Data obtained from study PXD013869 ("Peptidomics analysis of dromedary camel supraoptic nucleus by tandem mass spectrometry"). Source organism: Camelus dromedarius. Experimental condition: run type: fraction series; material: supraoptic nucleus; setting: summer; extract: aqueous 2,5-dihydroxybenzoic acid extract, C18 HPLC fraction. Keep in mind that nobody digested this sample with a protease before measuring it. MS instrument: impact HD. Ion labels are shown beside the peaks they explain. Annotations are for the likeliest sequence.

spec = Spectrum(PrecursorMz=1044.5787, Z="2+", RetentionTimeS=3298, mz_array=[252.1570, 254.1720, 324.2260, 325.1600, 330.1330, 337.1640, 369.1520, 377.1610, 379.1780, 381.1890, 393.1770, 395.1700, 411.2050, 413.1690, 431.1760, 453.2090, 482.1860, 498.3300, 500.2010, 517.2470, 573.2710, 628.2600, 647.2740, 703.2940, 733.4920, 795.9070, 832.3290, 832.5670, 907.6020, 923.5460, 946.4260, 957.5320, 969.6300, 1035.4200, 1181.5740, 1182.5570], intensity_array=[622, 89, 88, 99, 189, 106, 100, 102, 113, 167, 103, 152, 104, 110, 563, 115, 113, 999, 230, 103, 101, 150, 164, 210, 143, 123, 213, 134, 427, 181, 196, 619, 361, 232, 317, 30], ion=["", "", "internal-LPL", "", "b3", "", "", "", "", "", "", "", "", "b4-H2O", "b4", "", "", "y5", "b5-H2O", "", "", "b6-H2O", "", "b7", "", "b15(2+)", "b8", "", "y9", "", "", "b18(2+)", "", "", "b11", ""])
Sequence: [+42.0106]-ATDTSQGELVHPKALPLIVG (strong)
Elemental formula: C93H154N24O30 | Monoisotopic mass: 2087.1263 Da | Share of listed intensity explained: 54% | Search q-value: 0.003